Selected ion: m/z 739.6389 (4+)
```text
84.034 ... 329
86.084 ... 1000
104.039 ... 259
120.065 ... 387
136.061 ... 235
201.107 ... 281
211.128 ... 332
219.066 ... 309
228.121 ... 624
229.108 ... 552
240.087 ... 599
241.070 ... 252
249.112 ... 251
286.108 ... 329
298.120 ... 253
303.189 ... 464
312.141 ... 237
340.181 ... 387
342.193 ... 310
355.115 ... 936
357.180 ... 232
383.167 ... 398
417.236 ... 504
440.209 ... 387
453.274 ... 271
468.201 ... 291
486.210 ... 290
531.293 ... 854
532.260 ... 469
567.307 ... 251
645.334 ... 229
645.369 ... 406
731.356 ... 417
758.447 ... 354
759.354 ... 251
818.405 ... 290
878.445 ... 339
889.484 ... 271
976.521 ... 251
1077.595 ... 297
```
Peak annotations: y6 at 645.369, y7 at 758.447, y8 at 889.484, y9 at 976.521, b4 at 486.210, b4-H2O at 468.201
Peptide matches:
- EQDLLLSC[Carbamidomethyl]GETISSVVFTSMLLDNGVK, probability 0.60
Precursor neutral mass: 2954.526 Da

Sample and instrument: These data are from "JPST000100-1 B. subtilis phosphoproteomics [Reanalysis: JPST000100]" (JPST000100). Material from Bacillus subtilis was analysed. The sample: extract: phosphopeptide enrichment. Protein digestion was performed with trypsin. Measured on TripleTOF 5600.